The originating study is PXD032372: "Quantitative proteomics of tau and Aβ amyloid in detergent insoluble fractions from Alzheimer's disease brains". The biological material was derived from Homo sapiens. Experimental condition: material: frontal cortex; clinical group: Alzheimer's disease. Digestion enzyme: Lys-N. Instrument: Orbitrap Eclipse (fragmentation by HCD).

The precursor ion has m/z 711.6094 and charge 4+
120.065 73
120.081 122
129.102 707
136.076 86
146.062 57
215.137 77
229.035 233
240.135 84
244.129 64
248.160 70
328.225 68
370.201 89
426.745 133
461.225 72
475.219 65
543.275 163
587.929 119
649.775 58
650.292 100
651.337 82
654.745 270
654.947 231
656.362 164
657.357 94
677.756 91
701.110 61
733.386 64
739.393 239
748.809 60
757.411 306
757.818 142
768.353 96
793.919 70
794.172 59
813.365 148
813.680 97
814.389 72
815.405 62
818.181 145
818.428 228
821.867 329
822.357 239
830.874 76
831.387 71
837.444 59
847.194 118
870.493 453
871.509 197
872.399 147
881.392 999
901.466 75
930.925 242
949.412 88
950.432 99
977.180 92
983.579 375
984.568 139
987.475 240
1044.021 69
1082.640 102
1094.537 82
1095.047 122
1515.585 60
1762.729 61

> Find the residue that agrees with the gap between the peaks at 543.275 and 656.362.
The match is leucine or isoleucine (L/I): gap 113.087, residue mass 113.084.

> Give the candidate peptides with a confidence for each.
KEGDLITLLVPEARDGWHYGESEKT
Confidence: almost certain, 99%

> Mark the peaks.
120.065 = y1 | 136.076 = imm Y | 215.137 = internal IT | 240.135 = b2-H2O | 248.160 = y2 | 328.225 = internal LIT | 370.201 = b7-H2O^2 | 426.745 = b8-H2O^2 | 543.275 = b5 | 587.929 = y15^3 | 650.292 = y6 | 656.362 = b6 | 739.393 = b7-H2O | 757.411 = b7 | 768.353 = y13^2 | 813.365 = y7 | 870.493 = b8 | 872.399 = y15-H2O^2 | 881.392 = y15^2 | 930.925 = y16^2 | 950.432 = y8 | 983.579 = b9 | 987.475 = y17^2 | 1044.021 = y18^2 | 1082.640 = b10 | 1094.537 = y19^2 | 1095.047 = y19^2+i

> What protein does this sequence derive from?
BAR/IMD domain-containing adapter protein 2 (BAIAP2, Q9UQB8), residues 397 to 421.

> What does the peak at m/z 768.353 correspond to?
The signal at m/z 768.353 corresponds to y13^2, namely the last 13 residues (ARDGWHYGESEKT), charge 2+.

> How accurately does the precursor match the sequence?
The error is -1.8 ppm relative to the theoretical m/z of 711.6107.

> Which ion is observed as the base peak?
At m/z 881.392 the ion is y15^2, which denotes the last 15 residues (PEARDGWHYGESEKT), charge 2+.